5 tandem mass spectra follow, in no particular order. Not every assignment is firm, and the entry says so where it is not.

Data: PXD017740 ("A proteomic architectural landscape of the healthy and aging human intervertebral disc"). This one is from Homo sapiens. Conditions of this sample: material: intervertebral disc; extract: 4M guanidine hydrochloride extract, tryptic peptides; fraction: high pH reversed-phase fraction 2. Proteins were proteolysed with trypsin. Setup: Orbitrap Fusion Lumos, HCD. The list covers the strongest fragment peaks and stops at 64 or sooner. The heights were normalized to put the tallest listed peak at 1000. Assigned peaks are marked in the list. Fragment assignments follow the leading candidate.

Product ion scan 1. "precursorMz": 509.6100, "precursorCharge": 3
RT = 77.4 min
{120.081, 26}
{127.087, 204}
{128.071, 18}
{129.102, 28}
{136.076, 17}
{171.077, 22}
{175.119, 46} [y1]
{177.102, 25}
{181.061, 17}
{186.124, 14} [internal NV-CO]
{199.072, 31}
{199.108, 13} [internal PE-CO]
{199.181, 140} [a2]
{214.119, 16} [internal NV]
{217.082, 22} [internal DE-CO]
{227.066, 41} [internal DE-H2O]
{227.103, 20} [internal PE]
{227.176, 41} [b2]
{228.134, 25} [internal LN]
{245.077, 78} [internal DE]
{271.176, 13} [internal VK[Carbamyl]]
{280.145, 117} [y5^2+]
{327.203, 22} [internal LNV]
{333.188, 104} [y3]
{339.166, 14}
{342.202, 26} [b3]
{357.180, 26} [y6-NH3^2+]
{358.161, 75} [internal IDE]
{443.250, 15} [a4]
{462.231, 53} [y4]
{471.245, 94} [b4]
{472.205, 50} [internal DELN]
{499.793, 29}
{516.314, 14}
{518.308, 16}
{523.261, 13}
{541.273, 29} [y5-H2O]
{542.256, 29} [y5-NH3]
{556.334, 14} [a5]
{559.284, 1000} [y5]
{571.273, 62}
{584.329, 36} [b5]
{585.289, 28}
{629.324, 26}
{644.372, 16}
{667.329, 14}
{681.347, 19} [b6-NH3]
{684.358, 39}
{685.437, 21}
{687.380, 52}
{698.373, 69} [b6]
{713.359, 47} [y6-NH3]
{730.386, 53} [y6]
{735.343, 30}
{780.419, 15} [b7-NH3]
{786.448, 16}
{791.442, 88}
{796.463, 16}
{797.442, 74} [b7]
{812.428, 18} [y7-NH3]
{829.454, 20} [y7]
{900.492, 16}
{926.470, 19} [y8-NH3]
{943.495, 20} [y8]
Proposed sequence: IIDELNVK[Carbamyl]PEGTR (probable)
Calculated monoisotopic mass: 1525.8100 Da

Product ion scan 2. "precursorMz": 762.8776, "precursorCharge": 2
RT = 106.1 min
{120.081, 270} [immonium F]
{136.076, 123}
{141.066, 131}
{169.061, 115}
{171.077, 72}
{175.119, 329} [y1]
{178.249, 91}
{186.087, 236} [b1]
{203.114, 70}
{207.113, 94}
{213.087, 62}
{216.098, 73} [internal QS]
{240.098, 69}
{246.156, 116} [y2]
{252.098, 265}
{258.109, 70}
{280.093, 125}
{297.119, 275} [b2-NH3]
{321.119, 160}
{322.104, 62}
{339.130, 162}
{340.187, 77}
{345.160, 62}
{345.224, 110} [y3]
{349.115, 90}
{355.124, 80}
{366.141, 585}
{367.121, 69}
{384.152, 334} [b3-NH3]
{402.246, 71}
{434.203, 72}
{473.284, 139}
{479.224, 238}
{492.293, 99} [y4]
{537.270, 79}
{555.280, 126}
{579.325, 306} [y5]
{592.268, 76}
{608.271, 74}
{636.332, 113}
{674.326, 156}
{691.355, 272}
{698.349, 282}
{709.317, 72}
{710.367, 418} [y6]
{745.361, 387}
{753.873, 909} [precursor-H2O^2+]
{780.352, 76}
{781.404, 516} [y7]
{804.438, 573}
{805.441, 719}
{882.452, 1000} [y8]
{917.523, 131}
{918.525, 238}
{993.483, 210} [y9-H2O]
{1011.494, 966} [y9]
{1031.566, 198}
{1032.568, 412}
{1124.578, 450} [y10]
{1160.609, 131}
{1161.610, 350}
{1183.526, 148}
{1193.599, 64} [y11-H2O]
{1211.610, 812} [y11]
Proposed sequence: [Carbamidomethyl]-QQSLETAMSFVAR (favoured)

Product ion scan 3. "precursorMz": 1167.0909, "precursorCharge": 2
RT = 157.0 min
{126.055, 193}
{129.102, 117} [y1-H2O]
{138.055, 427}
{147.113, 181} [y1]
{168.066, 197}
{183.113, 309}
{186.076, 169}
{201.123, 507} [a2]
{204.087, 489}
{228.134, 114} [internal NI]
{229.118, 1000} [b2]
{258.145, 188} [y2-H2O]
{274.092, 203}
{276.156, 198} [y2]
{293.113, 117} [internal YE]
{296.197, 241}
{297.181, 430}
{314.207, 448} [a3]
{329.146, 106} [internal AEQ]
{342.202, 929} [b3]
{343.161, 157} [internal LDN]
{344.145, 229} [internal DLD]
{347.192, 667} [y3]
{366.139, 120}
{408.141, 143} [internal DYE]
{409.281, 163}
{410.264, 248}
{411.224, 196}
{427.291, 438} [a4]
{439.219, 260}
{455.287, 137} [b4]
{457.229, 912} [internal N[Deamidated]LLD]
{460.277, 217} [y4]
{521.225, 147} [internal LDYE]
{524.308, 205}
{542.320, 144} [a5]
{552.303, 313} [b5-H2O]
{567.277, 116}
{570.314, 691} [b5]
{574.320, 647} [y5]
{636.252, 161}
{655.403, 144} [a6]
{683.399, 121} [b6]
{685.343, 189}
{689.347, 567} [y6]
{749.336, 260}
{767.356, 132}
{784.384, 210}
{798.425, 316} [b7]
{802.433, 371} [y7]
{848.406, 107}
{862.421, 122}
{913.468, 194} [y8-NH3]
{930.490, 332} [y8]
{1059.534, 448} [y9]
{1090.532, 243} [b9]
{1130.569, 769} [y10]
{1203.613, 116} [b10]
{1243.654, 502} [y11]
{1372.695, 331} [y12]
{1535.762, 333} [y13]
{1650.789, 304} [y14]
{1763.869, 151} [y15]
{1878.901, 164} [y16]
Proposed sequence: LN[Deamidated]LLDLDYELAEQLDNIAEK (probable)
Calculated monoisotopic mass: 2332.1686 Da

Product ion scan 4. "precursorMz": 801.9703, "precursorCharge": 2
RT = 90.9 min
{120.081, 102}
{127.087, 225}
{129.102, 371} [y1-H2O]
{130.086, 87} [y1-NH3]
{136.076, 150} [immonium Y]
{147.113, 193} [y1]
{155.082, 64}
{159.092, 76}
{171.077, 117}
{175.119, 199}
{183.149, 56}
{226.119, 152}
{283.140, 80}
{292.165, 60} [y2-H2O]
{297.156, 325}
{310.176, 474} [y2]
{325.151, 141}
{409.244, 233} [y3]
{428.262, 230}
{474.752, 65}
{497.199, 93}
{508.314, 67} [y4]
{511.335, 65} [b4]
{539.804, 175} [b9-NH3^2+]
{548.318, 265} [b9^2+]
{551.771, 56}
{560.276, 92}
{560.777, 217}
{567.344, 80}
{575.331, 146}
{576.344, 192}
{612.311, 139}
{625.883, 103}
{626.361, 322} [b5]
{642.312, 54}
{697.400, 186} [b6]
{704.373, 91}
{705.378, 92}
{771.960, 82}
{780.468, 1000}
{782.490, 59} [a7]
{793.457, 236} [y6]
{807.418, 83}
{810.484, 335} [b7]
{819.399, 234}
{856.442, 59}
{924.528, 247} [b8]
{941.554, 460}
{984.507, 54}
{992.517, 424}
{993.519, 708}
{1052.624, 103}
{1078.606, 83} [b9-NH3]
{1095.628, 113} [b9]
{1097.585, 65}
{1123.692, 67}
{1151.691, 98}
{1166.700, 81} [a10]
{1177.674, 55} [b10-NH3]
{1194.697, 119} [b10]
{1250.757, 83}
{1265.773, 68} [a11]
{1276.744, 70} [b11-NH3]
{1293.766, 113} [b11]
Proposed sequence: RQIIDAINK[Carbamyl]VVYK (probable)
Calculated monoisotopic mass: 1601.9253 Da

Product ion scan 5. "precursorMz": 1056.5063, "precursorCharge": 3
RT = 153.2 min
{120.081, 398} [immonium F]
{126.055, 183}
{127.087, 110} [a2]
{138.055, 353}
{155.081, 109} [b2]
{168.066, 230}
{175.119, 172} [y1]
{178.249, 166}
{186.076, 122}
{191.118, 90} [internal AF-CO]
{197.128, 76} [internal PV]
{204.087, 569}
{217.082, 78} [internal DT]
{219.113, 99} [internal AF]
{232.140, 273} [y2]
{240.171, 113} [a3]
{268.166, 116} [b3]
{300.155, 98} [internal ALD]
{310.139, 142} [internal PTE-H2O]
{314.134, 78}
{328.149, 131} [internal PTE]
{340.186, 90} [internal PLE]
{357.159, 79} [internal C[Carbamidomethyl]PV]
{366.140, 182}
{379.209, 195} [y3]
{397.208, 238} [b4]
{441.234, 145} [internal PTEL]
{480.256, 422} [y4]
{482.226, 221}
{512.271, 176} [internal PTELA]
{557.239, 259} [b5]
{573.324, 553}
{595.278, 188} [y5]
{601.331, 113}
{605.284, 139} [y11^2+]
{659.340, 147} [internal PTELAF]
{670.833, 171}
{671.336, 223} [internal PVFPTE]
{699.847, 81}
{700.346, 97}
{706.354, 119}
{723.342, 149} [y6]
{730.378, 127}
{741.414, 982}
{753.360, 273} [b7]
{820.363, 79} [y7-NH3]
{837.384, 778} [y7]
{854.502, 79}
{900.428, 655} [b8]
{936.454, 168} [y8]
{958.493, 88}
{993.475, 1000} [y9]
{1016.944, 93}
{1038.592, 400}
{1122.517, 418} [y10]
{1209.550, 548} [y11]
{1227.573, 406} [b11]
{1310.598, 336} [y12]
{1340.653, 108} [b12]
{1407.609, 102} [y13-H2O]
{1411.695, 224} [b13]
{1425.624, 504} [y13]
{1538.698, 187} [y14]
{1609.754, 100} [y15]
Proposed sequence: GPLEC[Carbamidomethyl]PVFPTELAFALDTSEGVNQDTFGR (secure)
Calculated monoisotopic mass: 3166.4917 Da